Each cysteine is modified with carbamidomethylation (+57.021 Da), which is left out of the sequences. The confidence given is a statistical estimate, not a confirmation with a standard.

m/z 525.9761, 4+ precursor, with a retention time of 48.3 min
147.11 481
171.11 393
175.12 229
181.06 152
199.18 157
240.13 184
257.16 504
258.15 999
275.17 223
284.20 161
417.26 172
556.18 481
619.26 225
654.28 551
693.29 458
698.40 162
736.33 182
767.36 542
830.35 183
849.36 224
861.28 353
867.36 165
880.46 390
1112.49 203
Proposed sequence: MSERDFTVSSMHGDMDQK
Match probability: 0.90
Modified residues: none
Formula: C84H133N25O32S3
Theoretical neutral mass: 2099.8711 Da
Intensity explained: 45%
Bonds covered: 6 of 17
Organism: Toxoplasma gondii
Peak identities: [(258.15, "y2-NH3"), (257.16, "y2-H2O"), (147.11, "y1"), (693.29, "y6"), (619.26, "b5"), (849.36, "b7-H2O"), (275.17, "y2"), (830.35, "y7"), (867.36, "b7")]

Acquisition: Sample source (organism): Toxoplasma gondii RH. Conditions of this sample: strain: RH; material: tachyzoites (purified from human foreskin fibroblasts); treatment: biotin 160 µM; time: 18 h; medium: D10 medium on human foreskin fibroblasts; extract: streptavidin pull-down of biotinylated proteins, on-bead trypsin digest. Enzyme used for proteolysis: trypsin. The instrument was Q Exactive.